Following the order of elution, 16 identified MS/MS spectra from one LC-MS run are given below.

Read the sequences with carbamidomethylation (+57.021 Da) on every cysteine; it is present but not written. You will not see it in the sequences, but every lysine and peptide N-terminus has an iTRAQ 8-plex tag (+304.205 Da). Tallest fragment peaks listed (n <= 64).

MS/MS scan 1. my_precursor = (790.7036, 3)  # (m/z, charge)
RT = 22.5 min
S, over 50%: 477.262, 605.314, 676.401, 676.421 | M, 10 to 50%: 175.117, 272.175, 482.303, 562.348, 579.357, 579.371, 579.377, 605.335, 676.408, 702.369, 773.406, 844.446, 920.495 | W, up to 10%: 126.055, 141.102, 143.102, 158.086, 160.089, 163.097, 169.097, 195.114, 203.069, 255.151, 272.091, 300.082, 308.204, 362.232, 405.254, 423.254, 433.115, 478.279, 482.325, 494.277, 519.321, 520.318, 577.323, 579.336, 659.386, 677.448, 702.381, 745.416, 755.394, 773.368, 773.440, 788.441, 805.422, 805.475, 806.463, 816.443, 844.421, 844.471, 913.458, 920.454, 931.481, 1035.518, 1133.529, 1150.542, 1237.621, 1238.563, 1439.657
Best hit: GDQPAASSDSDDDEPPPLPR (0.99)
Formula: C91[13C]7H152N27[15N]O40 | Calculated monoisotopic mass: 2369.0926 Da | Bonds covered: 16 of 19 | Protein: Membrane-associated progesterone receptor component 1 (PGRMC1, A0ABI7VWR1) | Position in protein: 48-67 | Protein's organism: Felis catus
Fragment assignments: PA-CO internal (141.102), PA internal (169.097), y1 (175.117), y2 (272.175), b1 (362.232), DSDD internal (433.115), b2 (477.262), y4 (482.303), a3 (577.323), y5 (579.357), b3 (605.314), y6-NH3 (659.386), y6 (676.408), b4 (702.369), a5 (745.416), b5-H2O (755.394), b5 (773.406), y7-NH3 (788.441), a6 (816.443), b6 (844.446), b7-H2O (913.458), y8 (920.495), b7 (931.481), y9 (1035.518), b9 (1133.529), y10 (1150.542), y13 (1439.657)

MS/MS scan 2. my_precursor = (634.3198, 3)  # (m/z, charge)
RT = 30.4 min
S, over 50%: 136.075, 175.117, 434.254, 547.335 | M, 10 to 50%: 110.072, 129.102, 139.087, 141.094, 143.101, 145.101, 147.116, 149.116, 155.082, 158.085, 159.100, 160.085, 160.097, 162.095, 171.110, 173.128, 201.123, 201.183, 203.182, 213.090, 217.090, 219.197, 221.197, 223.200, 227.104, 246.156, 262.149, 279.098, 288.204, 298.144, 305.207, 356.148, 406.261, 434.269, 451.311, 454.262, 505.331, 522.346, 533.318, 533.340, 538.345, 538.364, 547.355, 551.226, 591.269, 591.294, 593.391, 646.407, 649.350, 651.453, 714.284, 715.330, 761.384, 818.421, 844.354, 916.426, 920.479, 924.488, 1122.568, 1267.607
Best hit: EVLYDSEGLSAEER (0.99)
Formula: C74[13C]7H129N20[15N]O31 | Calculated monoisotopic mass: 1899.9369 Da | Bonds covered: 7 of 13 | Protein: SFR19-like C-terminal domain-containing protein (SCAF1, A0ABI7ZMW9) | Position in protein: 740-753 | Protein's organism: Felis catus
Fragment assignments: imm(Y) (136.075), y1 (175.117), a1 (406.261), b1 (434.254), a2 (505.331), b2 (533.318), y5 (591.269), b3 (646.407), y7 (761.384), b5 (924.488), b7-H2O (1122.568)

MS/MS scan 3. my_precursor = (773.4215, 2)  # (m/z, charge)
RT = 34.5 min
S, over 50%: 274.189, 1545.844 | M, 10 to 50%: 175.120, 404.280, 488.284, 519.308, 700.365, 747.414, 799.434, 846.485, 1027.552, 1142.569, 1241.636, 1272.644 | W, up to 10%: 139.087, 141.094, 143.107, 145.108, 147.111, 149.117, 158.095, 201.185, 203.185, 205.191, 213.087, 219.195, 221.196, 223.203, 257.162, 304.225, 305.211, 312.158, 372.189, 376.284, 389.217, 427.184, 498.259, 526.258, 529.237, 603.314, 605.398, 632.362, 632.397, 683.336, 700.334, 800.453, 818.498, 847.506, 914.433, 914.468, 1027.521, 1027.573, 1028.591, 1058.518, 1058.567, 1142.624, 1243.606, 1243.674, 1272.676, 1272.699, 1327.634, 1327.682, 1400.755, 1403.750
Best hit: VDIDVPDVDVR (0.99)
Formula: C60[13C]7H112N17[15N]O23 | Calculated monoisotopic mass: 1544.8353 Da | Bonds covered: 10 of 10 | Protein: AHNAK nucleoprotein (AHNAK, A0ABI8ARF9) | Position in protein: 2658-2668 | Protein's organism: Felis catus
Fragment assignments: y1-NH3 (158.095), y1 (175.120), PD internal (213.087), y2-NH3 (257.162), y2 (274.189), intact tag (305.211), DVP internal (312.158), y3-NH3 (372.189), a1 (376.284), y3 (389.217), b1 (404.280), DVPD internal (427.184), y4 (488.284), b2 (519.308), y5 (603.314), b3 (632.397), y6-NH3 (683.336), y6 (700.365), b4 (747.414), y7 (799.434), a5 (818.498), b5 (846.485), y8 (914.468), y9 (1027.552), b7 (1058.567), y10 (1142.569), b9 (1272.676), precursor (1545.844)

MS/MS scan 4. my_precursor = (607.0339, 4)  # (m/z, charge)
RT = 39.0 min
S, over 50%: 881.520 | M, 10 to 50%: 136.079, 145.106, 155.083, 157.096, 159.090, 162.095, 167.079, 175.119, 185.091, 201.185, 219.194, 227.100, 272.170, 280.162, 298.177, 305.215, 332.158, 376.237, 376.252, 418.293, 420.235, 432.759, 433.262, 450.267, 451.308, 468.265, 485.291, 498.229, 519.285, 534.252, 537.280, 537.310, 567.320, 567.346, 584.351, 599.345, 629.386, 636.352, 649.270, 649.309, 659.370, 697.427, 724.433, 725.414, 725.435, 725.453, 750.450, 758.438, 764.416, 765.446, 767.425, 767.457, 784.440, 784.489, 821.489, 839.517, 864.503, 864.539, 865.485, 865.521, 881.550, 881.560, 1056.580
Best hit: APWVEQEGPEYWDEETR (0.90)
Formula: C102[13C]7H153N26[15N]O36 | Calculated monoisotopic mass: 2424.1177 Da | Bonds covered: 6 of 16 | Protein: MHC class I antigen (FLA-I, C6ZK67) | Position in protein: 73-89 | Protein's organism: Felis catus
Fragment assignments: imm(W) (159.090), y1 (175.119), b1 (376.252), y4 (534.252), y5 (649.270), b3 (659.370), b4 (758.438)

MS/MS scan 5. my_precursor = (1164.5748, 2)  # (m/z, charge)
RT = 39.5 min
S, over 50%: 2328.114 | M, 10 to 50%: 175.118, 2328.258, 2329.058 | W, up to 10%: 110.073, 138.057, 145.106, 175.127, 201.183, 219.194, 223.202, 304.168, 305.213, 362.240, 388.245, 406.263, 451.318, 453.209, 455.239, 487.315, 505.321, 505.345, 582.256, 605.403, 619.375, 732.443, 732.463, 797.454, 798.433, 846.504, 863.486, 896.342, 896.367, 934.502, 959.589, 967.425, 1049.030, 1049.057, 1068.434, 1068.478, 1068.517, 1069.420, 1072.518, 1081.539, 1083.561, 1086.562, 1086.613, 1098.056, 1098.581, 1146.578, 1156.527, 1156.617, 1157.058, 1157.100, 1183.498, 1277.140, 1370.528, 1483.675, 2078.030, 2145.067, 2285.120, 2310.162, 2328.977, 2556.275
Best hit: TVNLNLWDTAGQEEYDR (0.99)
Formula: C94[13C]7H154N27[15N]O35 | Calculated monoisotopic mass: 2327.1337 Da | Bonds covered: 13 of 16 | Protein: Ras homolog family member G (RHOG, A0ABI7ZSG2) | Position in protein: 92-108 | Protein's organism: Felis catus
Fragment assignments: y1 (175.118), intact tag (305.213), b1 (406.263), y3 (453.209), b2-H2O (487.315), b2 (505.321), y4 (582.256), b3 (619.375), b4 (732.463), b5 (846.504), y7 (896.367), b6 (959.589), y8 (967.425), y9 (1068.478), y10 (1183.498)

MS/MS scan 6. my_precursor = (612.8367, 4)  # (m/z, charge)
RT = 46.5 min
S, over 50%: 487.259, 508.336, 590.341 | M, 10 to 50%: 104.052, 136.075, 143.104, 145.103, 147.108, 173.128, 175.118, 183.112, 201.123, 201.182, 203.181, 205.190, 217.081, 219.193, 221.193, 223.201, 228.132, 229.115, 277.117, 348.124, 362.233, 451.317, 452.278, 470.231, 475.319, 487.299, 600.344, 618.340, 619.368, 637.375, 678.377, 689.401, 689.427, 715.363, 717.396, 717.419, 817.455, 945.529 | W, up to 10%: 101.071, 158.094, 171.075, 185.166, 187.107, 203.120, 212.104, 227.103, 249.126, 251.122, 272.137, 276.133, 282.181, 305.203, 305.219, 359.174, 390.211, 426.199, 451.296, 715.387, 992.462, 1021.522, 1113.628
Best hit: GIDVQQVSLVINYDLPTNR (0.99)
Formula: C101[13C]7H178N29[15N]O34 | Calculated monoisotopic mass: 2447.3327 Da | Bonds covered: 11 of 18
Fragment assignments: imm(Q) (101.071), imm(Y) (136.075), y1-NH3 (158.094), y1 (175.118), y2-NH3 (272.137), b1 (362.233), y3 (390.211), y4-NH3 (470.231), b2 (475.319), y4 (487.259), b3 (590.341), y5 (600.344), b4 (689.401), y6 (715.363), b6 (945.529), y8 (992.462), b8-H2O (1113.628)

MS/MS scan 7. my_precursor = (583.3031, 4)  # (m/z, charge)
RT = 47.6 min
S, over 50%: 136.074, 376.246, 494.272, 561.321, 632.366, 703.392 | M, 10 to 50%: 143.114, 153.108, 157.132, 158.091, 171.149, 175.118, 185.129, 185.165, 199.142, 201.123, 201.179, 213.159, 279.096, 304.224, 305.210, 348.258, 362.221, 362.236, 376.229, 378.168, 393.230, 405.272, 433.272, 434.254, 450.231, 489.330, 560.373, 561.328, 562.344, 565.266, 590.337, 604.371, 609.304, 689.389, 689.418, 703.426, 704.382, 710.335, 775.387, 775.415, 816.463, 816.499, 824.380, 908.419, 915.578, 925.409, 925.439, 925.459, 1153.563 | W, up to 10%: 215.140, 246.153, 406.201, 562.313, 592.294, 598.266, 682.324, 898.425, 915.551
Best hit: GAQAAIVVYDITNTDTFAR (0.90)
Formula: C96[13C]7H164N27[15N]O33 | Calculated monoisotopic mass: 2329.2221 Da | Bonds covered: 16 of 18 | Protein: RAB5C, member RAS oncogene family (A0ABI7YHM0) | Position in protein: 93-111 | Protein's organism: Felis catus
Fragment assignments: imm(Y) (136.074), AI-CO internal (157.132), y1-NH3 (158.091), VV-CO internal (171.149), y1 (175.118), AI internal (185.129), IV-CO internal (185.165), VV internal (199.142), IV internal (213.159), IT internal (215.140), y2 (246.153), YD internal (279.096), intact tag (305.210), b1 (362.236), VYD internal (378.168), y3 (393.230), a2 (405.272), b2 (433.272), y4 (494.272), b3 (561.328), a4 (604.371), y5 (609.304), b4 (632.366), b5 (703.392), y6 (710.335), b6 (816.499), y7 (824.380), y8-NH3 (908.419), b7 (915.551), y8 (925.439), y10 (1153.563)

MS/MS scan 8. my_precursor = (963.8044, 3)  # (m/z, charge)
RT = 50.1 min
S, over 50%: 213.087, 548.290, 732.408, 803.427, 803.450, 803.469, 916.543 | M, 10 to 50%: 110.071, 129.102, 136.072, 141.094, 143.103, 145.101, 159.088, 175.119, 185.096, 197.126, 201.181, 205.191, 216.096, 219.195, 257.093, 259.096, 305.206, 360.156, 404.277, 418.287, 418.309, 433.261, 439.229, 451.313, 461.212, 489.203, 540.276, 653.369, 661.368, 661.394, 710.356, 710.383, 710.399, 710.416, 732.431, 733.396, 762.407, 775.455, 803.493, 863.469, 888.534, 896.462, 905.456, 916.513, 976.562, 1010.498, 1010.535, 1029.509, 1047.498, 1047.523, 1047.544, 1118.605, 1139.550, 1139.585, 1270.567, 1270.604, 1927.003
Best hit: QDLAAIPDFESGAMENWGLTTYR (0.99)
Formula: C121[13C]7H193N32[15N]O41S | Calculated monoisotopic mass: 2888.3958 Da | Bonds covered: 14 of 22 | Protein: Aminopeptidase (ERAP1, A0ABI7WVQ6) | Position in protein: 342-364 | Protein's organism: Felis catus
Fragment assignments: y1 (175.119), SGA internal (216.096), PDF internal (360.156), y3 (439.229), y4 (540.276), b2 (548.290), y5 (653.369), b3 (661.394), y6 (710.383), b4 (732.408), a5 (775.455), b5 (803.450), y7 (896.462), b6 (916.543), y8 (1010.498), y9 (1139.550), y10 (1270.604)

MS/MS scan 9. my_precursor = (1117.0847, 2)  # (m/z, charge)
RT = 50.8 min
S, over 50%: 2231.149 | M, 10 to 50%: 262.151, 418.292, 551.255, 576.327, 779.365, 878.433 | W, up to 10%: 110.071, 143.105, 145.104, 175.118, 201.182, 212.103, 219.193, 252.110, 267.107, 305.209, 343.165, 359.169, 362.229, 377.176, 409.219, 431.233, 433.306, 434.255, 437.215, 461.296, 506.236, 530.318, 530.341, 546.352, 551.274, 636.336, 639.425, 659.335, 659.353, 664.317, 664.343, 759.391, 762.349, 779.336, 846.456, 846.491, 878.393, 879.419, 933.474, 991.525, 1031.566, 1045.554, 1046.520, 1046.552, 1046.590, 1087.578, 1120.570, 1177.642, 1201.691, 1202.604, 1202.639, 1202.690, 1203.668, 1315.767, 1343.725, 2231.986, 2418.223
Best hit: LQQELDDLTVDLDQQR (0.90)
Formula: C87[13C]7H157N26[15N]O35 | Calculated monoisotopic mass: 2232.1541 Da | Bonds covered: 7 of 15 | Protein: Myosin heavy chain 10 (MYH10, A0ABI7Z1Y0) | Position in protein: 1446-1461 | Protein's organism: Felis catus
Fragment assignments: y1 (175.118), intact tag (305.209), b1 (418.292), y3 (431.233), b2 (546.352), y5 (659.353), b6 (1031.566), y9 (1087.578), y10 (1202.604), b9-NH3 (1343.725)

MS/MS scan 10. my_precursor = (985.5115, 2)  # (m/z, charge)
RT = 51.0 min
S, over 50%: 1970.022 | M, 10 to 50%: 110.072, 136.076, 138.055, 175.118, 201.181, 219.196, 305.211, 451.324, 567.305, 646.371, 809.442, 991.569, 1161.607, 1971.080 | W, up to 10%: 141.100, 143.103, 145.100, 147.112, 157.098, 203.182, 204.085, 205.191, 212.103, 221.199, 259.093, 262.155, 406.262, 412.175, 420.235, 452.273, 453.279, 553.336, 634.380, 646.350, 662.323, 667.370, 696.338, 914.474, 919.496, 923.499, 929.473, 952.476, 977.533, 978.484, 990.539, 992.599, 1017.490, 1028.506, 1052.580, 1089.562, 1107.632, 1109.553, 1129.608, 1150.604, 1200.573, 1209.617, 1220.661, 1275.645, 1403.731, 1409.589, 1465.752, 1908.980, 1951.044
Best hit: FDEILEASDGIMVAR (0.99)
Formula: C79[13C]7H140N21[15N]O28S | Calculated monoisotopic mass: 1969.0133 Da | Bonds covered: 7 of 14 | Protein: Pyruvate kinase PKM (PKM, P11979) | Position in protein: 280-294 | Protein's organism: Felis catus
Fragment assignments: y1 (175.118), intact tag (305.211), b1 (452.273), b2 (567.305), y6 (646.371), b3 (696.338), b4 (809.442), y11 (1161.607), b8 (1209.617), y13 (1403.731), precursor (1970.022)

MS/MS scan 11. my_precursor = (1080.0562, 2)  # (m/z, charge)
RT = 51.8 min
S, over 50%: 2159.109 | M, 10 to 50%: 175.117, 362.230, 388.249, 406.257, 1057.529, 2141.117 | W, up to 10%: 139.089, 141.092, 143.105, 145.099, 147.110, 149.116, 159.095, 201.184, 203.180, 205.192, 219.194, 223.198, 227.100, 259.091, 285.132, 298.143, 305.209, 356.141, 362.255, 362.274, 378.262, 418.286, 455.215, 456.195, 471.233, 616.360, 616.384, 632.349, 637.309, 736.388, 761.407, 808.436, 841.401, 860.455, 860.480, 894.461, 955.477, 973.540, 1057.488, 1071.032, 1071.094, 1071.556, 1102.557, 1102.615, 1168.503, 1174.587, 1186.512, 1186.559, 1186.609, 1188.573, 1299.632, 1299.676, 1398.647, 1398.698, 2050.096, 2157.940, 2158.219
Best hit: TPEEVIEYSAVFWER (0.99)
Formula: C93[13C]7H147N22[15N]O30 | Calculated monoisotopic mass: 2158.0889 Da | Bonds covered: 10 of 14 | Protein: SWI/SNF related, matrix associated, actin dependent regulator of chromatin, subfamily a, member 5 (SMARCA5, A0ABI7VTI5) | Position in protein: 876-890 | Protein's organism: Felis catus
Fragment assignments: y1 (175.117), intact tag (305.209), a1 (378.262), b1 (406.257), PEEV internal (455.215), b3 (632.349), y4 (637.309), y5 (736.388), b4 (761.407), b5 (860.455), y7 (894.461), b6 (973.540), y8 (1057.529), precursor-H2O++ (1071.032), precursor-NH3++ (1071.556), b7 (1102.615), y9 (1186.559), y10 (1299.632), y11 (1398.698)

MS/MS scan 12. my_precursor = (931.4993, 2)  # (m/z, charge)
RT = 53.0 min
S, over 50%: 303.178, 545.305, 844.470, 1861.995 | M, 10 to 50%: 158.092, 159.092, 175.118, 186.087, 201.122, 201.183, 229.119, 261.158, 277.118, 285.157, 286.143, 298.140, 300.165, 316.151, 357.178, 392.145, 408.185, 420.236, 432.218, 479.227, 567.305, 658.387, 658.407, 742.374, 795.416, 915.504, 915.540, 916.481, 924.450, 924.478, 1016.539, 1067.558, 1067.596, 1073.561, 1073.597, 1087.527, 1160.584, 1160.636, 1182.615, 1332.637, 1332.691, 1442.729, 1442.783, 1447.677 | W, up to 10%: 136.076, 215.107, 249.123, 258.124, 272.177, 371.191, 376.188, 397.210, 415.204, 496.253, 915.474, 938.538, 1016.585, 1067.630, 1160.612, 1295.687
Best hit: DFLDEYIFLAVGR (0.98)
Formula: C81[13C]7H132N19[15N]O24 | Calculated monoisotopic mass: 1860.9929 Da | Bonds covered: 7 of 12
Fragment assignments: imm(Y) (136.076), y1-NH3 (158.092), y1 (175.118), FLD internal (376.188), b1 (420.236), b2 (567.305), b4 (795.416), b5 (924.450), y8 (938.538), y9 (1067.596), b6 (1087.527), y10 (1182.615), y11 (1295.687), b9-H2O (1442.729), y12 (1442.783), precursor (1861.995)

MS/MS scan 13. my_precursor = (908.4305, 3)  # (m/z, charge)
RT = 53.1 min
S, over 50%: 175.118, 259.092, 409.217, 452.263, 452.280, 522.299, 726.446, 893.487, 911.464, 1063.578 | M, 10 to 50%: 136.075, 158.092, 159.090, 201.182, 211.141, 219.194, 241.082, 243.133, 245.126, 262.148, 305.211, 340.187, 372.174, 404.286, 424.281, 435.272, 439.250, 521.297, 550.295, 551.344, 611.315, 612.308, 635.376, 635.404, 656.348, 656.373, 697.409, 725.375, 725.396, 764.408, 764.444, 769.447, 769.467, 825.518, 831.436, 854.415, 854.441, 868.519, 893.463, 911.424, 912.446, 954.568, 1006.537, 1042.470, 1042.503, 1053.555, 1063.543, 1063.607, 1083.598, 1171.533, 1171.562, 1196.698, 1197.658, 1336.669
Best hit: FCLEGMEESGSEGLEELIFSR (0.99)
Formula: C110[13C]7H183N28[15N]O41S2 | Calculated monoisotopic mass: 2722.2773 Da | Bonds covered: 17 of 20 | Protein: Cytosolic non-specific dipeptidase (CNDP2, A0ABI7X4T6) | Position in protein: 160-180 | Protein's organism: Felis catus
Fragment assignments: y1-NH3 (158.092), y1 (175.118), EE-H2O internal (241.082), LE internal (243.133), y2-NH3 (245.126), EE internal (259.092), y2 (262.148), intact tag (305.211), LEE internal (372.174), y3 (409.217), a1 (424.281), b1 (452.280), y4 (522.299), b2 (612.308), y5 (635.376), a3 (697.409), b3 (725.396), y6 (764.444), b4 (854.441), y7 (893.463), b5 (911.464), y8 (1006.537), b6 (1042.503), y9 (1063.578), b7 (1171.533), y12 (1336.669)

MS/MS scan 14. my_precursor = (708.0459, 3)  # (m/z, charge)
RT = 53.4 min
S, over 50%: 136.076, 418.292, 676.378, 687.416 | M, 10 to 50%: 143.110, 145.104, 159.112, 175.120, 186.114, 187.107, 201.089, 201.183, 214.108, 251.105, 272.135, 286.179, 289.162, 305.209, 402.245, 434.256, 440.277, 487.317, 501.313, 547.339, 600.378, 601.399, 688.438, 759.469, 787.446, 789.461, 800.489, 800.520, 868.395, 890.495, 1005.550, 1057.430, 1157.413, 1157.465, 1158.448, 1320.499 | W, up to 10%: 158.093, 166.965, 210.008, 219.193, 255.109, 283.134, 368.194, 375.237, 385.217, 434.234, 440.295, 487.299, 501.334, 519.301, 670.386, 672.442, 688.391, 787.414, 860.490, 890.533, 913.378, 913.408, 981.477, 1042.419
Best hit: EIEIAEQDMSALISLR (0.99)
Formula: C84[13C]7H156N23[15N]O31S | Calculated monoisotopic mass: 2121.1294 Da | Bonds covered: 11 of 15 | Protein: S-adenosyl-L-homocysteine hydrolase NAD binding domain-containing protein (AHCYL1, A0ABI7YAT9) | Position in protein: 119-134 | Protein's organism: Felis catus
Fragment assignments: y1-NH3 (158.093), y1 (175.120), y3 (375.237), b1 (434.256), b2 (547.339), y5 (601.399), y6 (672.442), b3 (676.378), y7 (759.469), b4 (789.461), b5 (860.490), y9 (1005.550)

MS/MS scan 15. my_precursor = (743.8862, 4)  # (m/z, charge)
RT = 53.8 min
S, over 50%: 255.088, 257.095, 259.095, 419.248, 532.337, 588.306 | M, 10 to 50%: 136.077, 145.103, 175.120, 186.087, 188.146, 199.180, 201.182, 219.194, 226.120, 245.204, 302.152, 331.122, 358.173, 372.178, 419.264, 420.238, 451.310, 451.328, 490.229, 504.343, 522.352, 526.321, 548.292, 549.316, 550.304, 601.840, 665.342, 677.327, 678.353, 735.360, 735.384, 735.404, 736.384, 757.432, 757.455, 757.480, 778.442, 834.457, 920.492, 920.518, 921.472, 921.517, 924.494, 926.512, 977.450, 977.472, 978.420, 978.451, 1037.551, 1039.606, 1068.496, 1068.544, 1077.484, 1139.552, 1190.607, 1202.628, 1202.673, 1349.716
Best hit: NLPQYVSNELLEEAFSVFGQVER (0.99)
Formula: C127[13C]7H206N33[15N]O42 | Calculated monoisotopic mass: 2971.5234 Da | Bonds covered: 12 of 22 | Protein: RRM domain-containing protein (NONO, A0ABI7X1L1) | Position in protein: 153-175 | Protein's organism: Felis catus
Fragment assignments: imm(Y) (136.077), y1 (175.120), SNE internal (331.122), LEE internal (372.178), b1 (419.248), a2 (504.343), b2 (532.337), y5 (588.306), y6 (735.384), b4 (757.455), y7 (834.457), b5 (920.518), y8 (921.472), y17++ (977.472), y9 (1068.544), b8-H2O (1202.628), b9 (1349.716)

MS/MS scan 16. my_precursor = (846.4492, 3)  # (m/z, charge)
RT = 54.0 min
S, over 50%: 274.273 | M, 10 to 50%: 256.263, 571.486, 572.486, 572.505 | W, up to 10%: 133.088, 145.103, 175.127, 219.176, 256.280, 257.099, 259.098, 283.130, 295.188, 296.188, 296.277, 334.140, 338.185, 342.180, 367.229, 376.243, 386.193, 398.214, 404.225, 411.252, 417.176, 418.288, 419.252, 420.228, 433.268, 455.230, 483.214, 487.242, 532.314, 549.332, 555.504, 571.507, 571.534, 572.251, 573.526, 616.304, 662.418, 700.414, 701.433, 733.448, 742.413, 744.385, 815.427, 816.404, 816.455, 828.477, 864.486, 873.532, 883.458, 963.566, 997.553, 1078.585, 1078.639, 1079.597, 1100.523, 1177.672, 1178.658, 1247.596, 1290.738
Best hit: MLIAMVDVIFADVAQPDQTR (0.90)
Formula: C105[13C]7H185N28[15N]O33S2 | Calculated monoisotopic mass: 2536.3336 Da | Bonds covered: 11 of 19 | Protein: Fibrillarin (FBLL1, A0ABI8AII1) | Position in protein: 206-225 | Protein's organism: Felis catus
Fragment assignments: y3 (404.225), b2 (549.332), y5 (616.304), b3 (662.418), b4 (733.448), b5 (864.486), b6 (963.566), b7 (1078.585), y10 (1100.523), b8 (1177.672), y11 (1247.596), b9 (1290.738)

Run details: Organism of origin: Felis catus. Sample details: time: 7 days post-infection. The digestion used trypsin. Source instrument: TripleTOF 5600.